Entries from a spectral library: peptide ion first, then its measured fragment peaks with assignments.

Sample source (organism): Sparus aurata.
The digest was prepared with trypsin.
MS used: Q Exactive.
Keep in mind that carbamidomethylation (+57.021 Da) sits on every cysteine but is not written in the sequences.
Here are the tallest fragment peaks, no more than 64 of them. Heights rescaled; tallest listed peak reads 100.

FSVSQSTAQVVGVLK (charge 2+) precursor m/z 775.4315
110.0712	22.3
120.0805	78.6 imm(F)
127.0863	69.5
129.1019	47.7 y1-18
130.0859	24.0 y1-17
136.0752	42.7
147.1122	60.2 y1
155.0809	94.1
157.1330	37.0
175.1184	39.7
182.1283	30.5
183.1122	62.6
185.1278	27.3
187.1070	23.9
200.1386	96.1
201.1225	44.1
207.1119	28.5 a2
210.1227	17.2
216.0970	30.9
217.0962	30.8 b2-18
227.1016	39.1
228.1333	38.8
229.1175	27.1
235.1069	47.9 b2
256.1282	33.6
260.1959	53.7 y2
284.1230	100.0
297.1545	27.3 internal VSQ-18
298.1387	25.4
300.1542	69.0
303.0995	22.3
315.1648	20.7 internal VSQ
316.1645	36.5 b3-18
353.1805	27.5
355.1961	24.7
416.2849	41.5 y4
503.2917	29.5
515.3530	28.0 y5
561.3055	29.7
744.4320	23.2
745.4359	32.1
765.3911	52.2
805.4070	19.2
806.4084	37.7
807.4117	48.8
813.5156	28.5 y8
859.4589	36.0
860.4625	40.4
914.5631	29.9 y9
935.4489	26.0
936.4487	32.1
988.5002	38.6
989.5045	65.2
1001.5947	64.2 y10
1101.5859	18.9
1102.5890	45.5
1129.6504	21.9 y11
1164.5631	39.8
1165.5676	56.8
1216.6860	45.3 y12
1233.6267	20.7
1264.6372	23.2
1319.6603	16.5
1320.6602	87.1
Reliability: confident, 99%

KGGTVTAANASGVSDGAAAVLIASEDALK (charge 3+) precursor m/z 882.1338
185.0910	15.7
185.1271	18.0 internal IA
185.1633	30.4
187.1425	25.2
196.4467	17.9
199.0696	19.6 internal SE-18
201.1218	24.3 internal TV
205.0622	14.8
207.1115	16.4
213.0859	20.2
215.1371	26.1
216.0957	17.1 internal GGT
217.0807	18.4 internal SE
226.1176	19.6 b3-17
227.1010	16.0
228.1329	16.8
229.1165	14.9
243.1322	25.1
244.0911	17.8 internal DGA
244.1271	17.7 internal TAA
244.1638	19.4
260.1949	17.2 y2
272.1701	24.9
282.8872	22.6
331.2310	15.9 y3
356.2150	16.1
388.0967	16.5
442.0198	21.2
442.2259	14.4
444.2044	16.8
446.2591	14.4 y4
499.2540	19.3 b12-18(2+)
501.1795	15.2
615.3417	20.3 b7
648.3046	14.9
662.3303	59.8 y6
686.3785	22.6 b8
687.3301	43.4 b16(2+)
713.8456	16.0 b17-18(2+)
722.8519	36.5 b17(2+)
733.3671	100.0 y7
749.3633	20.3 b18-18(2+)
758.3684	36.5 b18(2+)
758.8689	39.4 b18(2+)+i
780.4060	18.8
793.8871	26.8 b19(2+)
794.3918	43.4 b19(2+)+i
800.4220	16.5 b9
843.9203	15.9
846.4505	88.2 y8
871.4547	31.4 b10
958.4881	15.4 b11
959.5388	80.7 y9
1015.5078	56.3 b12
1058.6044	61.1 y10
1084.5177	20.2
1114.5828	38.7 b13
1129.6400	41.2 y11
1148.5266	26.6
1174.5706	14.7
1200.6761	33.9 y12
1386.7307	30.2
1519.6882	15.4
1767.9810	21.8
Reliability: confident, 99%